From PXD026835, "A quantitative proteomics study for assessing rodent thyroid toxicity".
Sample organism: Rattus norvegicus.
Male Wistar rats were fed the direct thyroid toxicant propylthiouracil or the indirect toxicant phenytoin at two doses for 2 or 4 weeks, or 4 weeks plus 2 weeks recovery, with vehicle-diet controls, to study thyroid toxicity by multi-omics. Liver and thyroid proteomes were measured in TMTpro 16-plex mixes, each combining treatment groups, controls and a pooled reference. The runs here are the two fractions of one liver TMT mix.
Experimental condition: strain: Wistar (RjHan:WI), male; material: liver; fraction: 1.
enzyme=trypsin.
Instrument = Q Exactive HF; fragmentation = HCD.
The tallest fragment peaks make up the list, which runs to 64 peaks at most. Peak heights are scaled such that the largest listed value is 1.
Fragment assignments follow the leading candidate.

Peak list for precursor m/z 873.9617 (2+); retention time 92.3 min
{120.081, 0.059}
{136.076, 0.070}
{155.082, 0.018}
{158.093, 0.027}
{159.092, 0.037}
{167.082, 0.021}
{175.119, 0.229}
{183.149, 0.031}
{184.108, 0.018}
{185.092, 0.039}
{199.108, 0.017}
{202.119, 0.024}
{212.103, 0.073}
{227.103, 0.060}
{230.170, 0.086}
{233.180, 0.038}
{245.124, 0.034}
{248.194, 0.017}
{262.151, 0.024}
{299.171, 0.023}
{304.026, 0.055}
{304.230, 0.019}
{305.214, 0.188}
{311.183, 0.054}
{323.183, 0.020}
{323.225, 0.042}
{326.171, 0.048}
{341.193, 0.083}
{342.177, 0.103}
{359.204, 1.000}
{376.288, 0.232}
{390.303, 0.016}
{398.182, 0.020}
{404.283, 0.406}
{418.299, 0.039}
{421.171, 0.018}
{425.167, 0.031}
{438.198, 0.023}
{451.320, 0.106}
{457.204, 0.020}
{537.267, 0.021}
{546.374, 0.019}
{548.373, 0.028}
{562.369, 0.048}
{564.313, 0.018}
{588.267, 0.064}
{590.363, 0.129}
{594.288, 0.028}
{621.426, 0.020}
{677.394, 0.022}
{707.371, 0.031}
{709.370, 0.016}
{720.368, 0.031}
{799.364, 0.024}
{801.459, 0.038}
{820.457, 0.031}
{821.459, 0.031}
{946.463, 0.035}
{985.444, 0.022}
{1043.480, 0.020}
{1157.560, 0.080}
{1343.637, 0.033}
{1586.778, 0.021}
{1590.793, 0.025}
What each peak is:
| m/z | ion |
|---|---|
| 175.12 | y1 +R |
| 262.15 | y2 +S |
| 359.20 | y3 +P |
| 720.37 | y6 +VFD |
| 946.46 | y8 +PE |
| 1157.56 | y10 +PN |
| 1343.64 | y11 +W |
| 404.28 | b1 +[TMTpro]-V |
| 590.36 | b2 +W |
| 801.46 | b4 +PN |
| 158.09 | y1-NH3 |
| 245.12 | y2-NH3 |
| 341.19 | y3-H2O |
| 342.18 | y3-NH3 |
| 457.20 | y4-NH3 |
| 1043.48 | y9-NH3 |
| 376.29 | a1 |
| 562.37 | a2 |
| 167.08 | int. PS-H2O |
| 184.11 | int. PN-CO |
| 185.09 | int. PS |
| 199.11 | int. PE-CO |
| 212.10 | int. PN |
| 227.10 | int. PE |
| 326.17 | int. PEV |
| 398.18 | int. WPN |
| 438.20 | int. PNPE |
| 537.27 | int. PNPEV |
| 588.27 | int. PEVFD |
| 120.08 | immonium F |
| 159.09 | immonium W |
| 305.21 | whole tag |
Candidate peptides:
#1 [TMTpro]-VWPNPEVFDPSR (prob. 99%)
Modifications: a TMTpro tag on the N-terminus | Error: +1.5 ppm | Explained intensity: 76% | Cleavages seen: 7 of 11 | Observed mass: 1745.909 Da